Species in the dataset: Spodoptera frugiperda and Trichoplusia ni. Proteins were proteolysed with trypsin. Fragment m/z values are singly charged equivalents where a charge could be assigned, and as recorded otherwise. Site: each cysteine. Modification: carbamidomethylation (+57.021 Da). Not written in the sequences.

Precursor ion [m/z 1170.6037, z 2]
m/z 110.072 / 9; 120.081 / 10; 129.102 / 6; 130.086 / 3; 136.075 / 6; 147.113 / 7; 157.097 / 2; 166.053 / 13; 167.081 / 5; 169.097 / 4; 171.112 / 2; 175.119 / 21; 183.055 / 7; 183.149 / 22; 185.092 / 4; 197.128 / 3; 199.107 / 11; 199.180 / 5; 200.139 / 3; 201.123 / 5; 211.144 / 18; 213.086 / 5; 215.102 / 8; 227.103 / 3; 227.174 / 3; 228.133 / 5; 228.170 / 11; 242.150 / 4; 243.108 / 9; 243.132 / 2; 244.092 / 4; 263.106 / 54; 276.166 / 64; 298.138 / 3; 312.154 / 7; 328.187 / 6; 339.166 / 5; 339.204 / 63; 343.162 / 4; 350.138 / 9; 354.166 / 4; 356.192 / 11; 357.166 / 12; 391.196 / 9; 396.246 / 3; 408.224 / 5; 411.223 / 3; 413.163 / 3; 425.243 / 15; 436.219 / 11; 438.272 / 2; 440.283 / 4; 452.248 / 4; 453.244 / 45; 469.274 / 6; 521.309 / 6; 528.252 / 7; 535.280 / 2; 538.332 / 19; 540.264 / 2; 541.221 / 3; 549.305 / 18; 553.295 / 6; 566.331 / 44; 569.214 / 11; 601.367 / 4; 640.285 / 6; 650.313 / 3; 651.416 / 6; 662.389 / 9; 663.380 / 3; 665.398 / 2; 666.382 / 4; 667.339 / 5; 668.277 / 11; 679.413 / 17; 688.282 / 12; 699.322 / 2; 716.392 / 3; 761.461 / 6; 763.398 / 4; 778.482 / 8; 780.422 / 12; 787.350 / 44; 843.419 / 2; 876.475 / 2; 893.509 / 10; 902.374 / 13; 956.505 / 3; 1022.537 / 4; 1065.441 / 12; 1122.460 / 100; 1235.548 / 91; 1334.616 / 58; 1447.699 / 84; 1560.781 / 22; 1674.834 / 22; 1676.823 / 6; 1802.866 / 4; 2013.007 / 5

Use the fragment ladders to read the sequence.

A neutral mass of 2339.193 Da follows from the precursor at m/z 1170.6037 with charge 2+.

From a start of water plus a proton (19.018), the y ions read from the C-terminal end:
y1 175.119: +156.101 = R
y2 276.166: +101.047 = T
y3 391.196: +115.030 = D
y4 528.252: +137.056 = H
y5 688.282: +160.030 = C(+57.02)
y6 787.350: +99.068 = V
y7 902.374: +115.024 = D
y8 1065.441: +163.067 = Y
y9 1122.460: +57.019 = G
y10 1235.548: +113.088 = L/I
y11 1334.616: +99.068 = V
y12 1447.699: +113.083 = L/I
y13 1560.781: +113.082 = L/I
y14 1674.834: +114.053 = N
Whole peptide (MH+) minus the last y ion: 665.37 = an unassigned stretch

b series, read from the N-terminus, starting from a proton (1.007):
b2 215.102: +214.095 = a gap that may be D + V (this step gives no order)
b3 328.187: +113.085 = L/I
b4 425.243: +97.056 = P
b6 666.382: +241.139 = a gap that may be L/I + Q (this step gives no order)
b7 780.422: +114.040 = N
b8 893.509: +113.087 = L/I

Sequence with mass gaps: [214.095]LP[241.139]NLLVLGYDVCHDTR. L is written for L/I.

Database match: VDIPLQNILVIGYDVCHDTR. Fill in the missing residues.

Gap 214.095 -> VD (214.095)
Gap 241.139 -> LQ (241.143)
The peptide's calculated mass is 2339.194 Da.

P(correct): 99%
Labelled peaks: 110.072 [H immonium] | 136.075 [Y immonium] | 171.112 [internal IG] | 175.119 [y1] | 183.149 [internal IP-CO] | 199.180 [internal IL-CO] | 200.139 [internal NI-CO] | 211.144 [internal IP] | 215.102 [b2] | 227.174 [internal IL] | 228.133 [internal NI] | 242.150 [internal LQ] | 243.108 [internal QN] | 276.166 [y2] | 328.187 [b3] | 339.204 [internal PLQ] | 356.192 [internal LQN] | 391.196 [y3] | 425.243 [b4] | 453.244 [internal PLQN] | 469.274 [internal LQNI] | 528.252 [y4] | 566.331 [internal PLQNI] | 666.382 [b6] | 679.413 [internal PLQNIL] | 688.282 [y5] | 763.398 [b7-NH3] | 780.422 [b7] | 787.350 [y6] | 876.475 [b8-NH3] | 893.509 [b8] | 902.374 [y7] | 1065.441 [y8] | 1122.460 [y9] | 1235.548 [y10] | 1334.616 [y11] | 1447.699 [y12] | 1560.781 [y13] | 1674.834 [y14] | 1802.866 [y15] | 2013.007 [y17]